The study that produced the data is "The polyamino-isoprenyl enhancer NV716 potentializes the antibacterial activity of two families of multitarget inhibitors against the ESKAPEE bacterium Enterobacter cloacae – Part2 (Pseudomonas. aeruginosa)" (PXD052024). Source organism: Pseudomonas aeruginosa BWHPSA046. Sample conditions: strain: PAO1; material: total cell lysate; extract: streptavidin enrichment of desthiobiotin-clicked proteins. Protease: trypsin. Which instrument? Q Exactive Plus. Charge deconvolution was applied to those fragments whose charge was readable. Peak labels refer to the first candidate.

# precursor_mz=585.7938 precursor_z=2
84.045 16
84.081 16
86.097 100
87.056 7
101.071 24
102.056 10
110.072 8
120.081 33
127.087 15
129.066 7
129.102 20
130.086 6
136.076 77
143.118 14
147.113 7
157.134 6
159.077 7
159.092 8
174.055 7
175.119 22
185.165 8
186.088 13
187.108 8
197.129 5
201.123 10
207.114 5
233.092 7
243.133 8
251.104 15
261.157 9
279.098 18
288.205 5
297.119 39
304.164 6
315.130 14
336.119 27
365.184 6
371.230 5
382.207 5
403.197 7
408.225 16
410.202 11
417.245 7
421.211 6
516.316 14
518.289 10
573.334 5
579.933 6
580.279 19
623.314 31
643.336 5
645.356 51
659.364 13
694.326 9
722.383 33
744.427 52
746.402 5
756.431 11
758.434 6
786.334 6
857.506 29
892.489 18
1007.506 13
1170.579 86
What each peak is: 84.05 = imm. Q-NH3, 84.08 = imm. K-NH3, 86.10 = imm. L/I, 101.07 = imm. Q, 120.08 = imm. F, 129.10 = y1-H2O, 130.09 = y1-NH3, 136.08 = imm. Y, 147.11 = y1, 187.11 = y2-NH3, 251.10 = a2, 261.16 = y3, 279.10 = b2, 336.12 = b3, 408.23 = y4, 623.31 = y6, 722.38 = y7, 892.49 = y9, 1007.51 = y10, 1170.58 = precursor
Suggested sequence: YDGLVSQFGGK (prob. 0.99)
Modified residues: none; Elemental formula: C53H79N13O17; Mass error: +1.2 ppm; From protein: Histidine--tRNA ligase (hisS, Q9HXJ5); Stretches of unproven order: S6-Q7